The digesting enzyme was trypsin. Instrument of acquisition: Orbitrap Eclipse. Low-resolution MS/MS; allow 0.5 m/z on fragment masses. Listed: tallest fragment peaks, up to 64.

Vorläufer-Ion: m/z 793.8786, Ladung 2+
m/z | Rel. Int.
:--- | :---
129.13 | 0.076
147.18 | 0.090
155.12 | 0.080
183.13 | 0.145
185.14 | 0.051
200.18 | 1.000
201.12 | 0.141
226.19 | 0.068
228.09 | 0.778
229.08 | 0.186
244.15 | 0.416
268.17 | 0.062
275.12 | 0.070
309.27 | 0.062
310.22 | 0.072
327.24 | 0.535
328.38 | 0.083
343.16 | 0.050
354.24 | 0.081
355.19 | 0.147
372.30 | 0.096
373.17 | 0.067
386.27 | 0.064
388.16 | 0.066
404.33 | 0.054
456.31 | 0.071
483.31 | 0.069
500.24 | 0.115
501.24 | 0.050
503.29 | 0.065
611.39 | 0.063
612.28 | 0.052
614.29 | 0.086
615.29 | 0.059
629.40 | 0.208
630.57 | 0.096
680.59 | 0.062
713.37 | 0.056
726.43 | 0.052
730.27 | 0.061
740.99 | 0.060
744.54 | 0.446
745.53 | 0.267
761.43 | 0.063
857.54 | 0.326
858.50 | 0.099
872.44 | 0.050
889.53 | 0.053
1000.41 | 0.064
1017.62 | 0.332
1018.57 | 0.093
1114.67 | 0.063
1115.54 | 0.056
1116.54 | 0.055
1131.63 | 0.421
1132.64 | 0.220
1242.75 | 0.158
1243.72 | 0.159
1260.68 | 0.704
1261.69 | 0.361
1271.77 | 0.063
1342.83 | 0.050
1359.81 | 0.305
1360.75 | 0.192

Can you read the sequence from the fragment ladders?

Precursor: m/z 793.8786; charge: 2+; neutral mass: 1585.743 Da.

Beginning at water plus a proton (19.018), read the y ions from the C-terminus:
y1 147.18: +128.16 = K/Q
y2 244.15: +96.97 = P
y3 372.30: +128.15 = K/Q
y4 500.24: +127.94 = K/Q
y5 629.40: +129.16 = E
y6 744.54: +115.14 = D
y7 857.54: +113.00 = L/I
y8 1017.62: +160.08 = C(+57.02)
y9 1131.63: +114.01 = N
y10 1260.68: +129.05 = E
y11 1359.81: +99.13 = V
Delta mass, final y ion to intact peptide (MH+): 226.94 = tentatively A + R, or K/Q + V, or L/I + N, order unknown

b series, read from the N-terminus, beginning at a proton (1.007):
b2 228.09: +227.08 = tentatively A + R, or K/Q + V, or L/I + N, order unknown
b3 327.24: +99.15 = V
b4 456.31: +129.07 = E
b6 730.27: +273.96 = tentatively C(+57.02) + N, or H + H, order unknown

Partial sequence: (227.08 Da)VENC[Carbamidomethyl]LDE(K/Q)(K/Q)P(K/Q). Mass does not tell L from I, so L stands for either.

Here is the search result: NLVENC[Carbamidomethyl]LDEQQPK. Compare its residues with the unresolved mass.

227.08 Da is NL, whose residues add up to 227.127.
Whole peptide: calculated 1585.741 Da, measured 1585.743.

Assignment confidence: 99%
Ions assigned: 129.13 = y1-H2O; 147.18 = y1; 200.18 = a2; 226.19 = y2-H2O; 228.09 = b2; 244.15 = y2; 309.27 = b3-H2O; 310.22 = b3-NH3; 327.24 = b3; 354.24 = y3-H2O; 355.19 = y3-NH3; 372.30 = y3; 456.31 = b4; 483.31 = y4-NH3; 500.24 = y4; 501.24 = y4 iso1; 611.39 = y5-H2O; 629.40 = y5; 630.57 = y5 iso1; 680.59 = y11++; 713.37 = b6-NH3; 726.43 = y6-H2O; 730.27 = b6; 744.54 = y6; 745.53 = y6 iso1; 857.54 = y7; 858.50 = y7 iso1; 1000.41 = y8-NH3; 1017.62 = y8; 1018.57 = y8 iso1; 1114.67 = y9-NH3; 1115.54 = y9-NH3 iso1; 1131.63 = y9; 1132.64 = y9 iso1; 1242.75 = y10-H2O; 1243.72 = y10-NH3; 1260.68 = y10; 1261.69 = y10 iso1; 1359.81 = y11; 1360.75 = y11 iso1